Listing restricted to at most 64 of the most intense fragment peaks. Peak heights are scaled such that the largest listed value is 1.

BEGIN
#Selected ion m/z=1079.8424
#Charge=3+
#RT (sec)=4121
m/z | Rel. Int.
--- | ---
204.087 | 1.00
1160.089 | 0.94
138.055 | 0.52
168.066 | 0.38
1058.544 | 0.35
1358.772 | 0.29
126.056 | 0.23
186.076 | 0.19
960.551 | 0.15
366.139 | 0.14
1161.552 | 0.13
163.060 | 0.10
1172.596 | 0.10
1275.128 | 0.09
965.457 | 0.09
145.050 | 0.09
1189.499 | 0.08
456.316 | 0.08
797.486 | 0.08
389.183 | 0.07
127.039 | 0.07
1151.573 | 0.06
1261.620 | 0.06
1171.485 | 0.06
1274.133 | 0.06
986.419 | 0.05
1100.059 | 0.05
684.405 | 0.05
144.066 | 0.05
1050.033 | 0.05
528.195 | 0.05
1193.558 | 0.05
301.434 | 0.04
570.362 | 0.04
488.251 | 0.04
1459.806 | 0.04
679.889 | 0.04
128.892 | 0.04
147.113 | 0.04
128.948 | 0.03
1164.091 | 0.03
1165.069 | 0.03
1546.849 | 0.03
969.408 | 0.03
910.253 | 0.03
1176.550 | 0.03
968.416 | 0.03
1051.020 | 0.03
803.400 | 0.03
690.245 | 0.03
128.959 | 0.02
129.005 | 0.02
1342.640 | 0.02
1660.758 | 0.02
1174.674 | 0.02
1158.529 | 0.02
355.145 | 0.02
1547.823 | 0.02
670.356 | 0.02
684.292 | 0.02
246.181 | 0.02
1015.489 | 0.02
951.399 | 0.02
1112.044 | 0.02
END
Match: LDPPC[Carbamidomethyl]TN[Glycan:HexNAc2Hex3]STPSTLYLNNPLVK picked at isotope +1, strong
Mods: carbamidomethylation on C5 and an N-glycan of composition HexNAc2Hex3 on N7 | Monoisotopic mass: 3235.4953 Da | Explained intensity: 59% | Protein: Carboxypeptidase (ctsa, Q6PHJ3) | Measured neutral mass: 3236.505 Da (M+1 peak)
Ion assignments: 147.113 (y1), 246.181 (y2), 456.316 (y4), 570.362 (y5), 684.405 (y6), 797.486 (y7), 960.551 (y8), 1174.674 (y10), 1358.772 (y12), 679.889 (y12++), 1459.806 (y13), 1546.849 (y14), 1058.544 (y19++), 684.292 (b6), 986.419 (b9), 1660.758 (b15), 1050.033 (y19-NH3++), 968.416 (b9-H2O), 969.408 (b9-NH3), 138.055 (HexNAc fragment), 144.066 (HexNAc fragment), 168.066 (HexNAc-2H2O), 186.076 (HexNAc-H2O), 204.087 (HexNAc), 366.139 (HexHexNAc), 528.195 (Hex2HexNAc), 1172.596 (Y0++), 1274.133 (Y1++), 355.145 (internal PPC[Carbamidomethyl])

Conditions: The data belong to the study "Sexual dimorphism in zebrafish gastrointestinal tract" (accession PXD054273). The sample material stems from Danio rerio. Sample conditions: material: gastrointestinal tract. The digestion used trypsin. Tandem mass spectra were obtained on Q Exactive HF by means of HCD fragmentation.